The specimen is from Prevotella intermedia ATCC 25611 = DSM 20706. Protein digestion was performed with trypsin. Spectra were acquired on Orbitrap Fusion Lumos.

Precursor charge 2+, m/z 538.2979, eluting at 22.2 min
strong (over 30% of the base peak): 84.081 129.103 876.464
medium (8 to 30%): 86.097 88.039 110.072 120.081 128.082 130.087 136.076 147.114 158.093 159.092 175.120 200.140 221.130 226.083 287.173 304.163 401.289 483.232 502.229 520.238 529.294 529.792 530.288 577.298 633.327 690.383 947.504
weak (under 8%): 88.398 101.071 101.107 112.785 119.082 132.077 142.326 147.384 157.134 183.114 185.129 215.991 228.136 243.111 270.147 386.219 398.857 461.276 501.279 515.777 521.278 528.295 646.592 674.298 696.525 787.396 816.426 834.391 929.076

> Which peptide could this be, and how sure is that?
{"KAWLSQNTK": "near certain"}

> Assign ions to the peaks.
y1-H2O at 129.10, immonium K-NH3 at 84.08, y7 at 876.46, y1 at 147.11, immonium L/I at 86.10, y5 at 577.30, y8 at 947.50, y1-NH3 at 130.09, y6 at 690.38, b2 at 200.14, p-NH3^2 at 529.79, immonium W at 159.09, p-H2O^2 at 529.29, a1 at 101.11, b2-NH3 at 183.11, b3 at 386.22, immonium Q at 101.07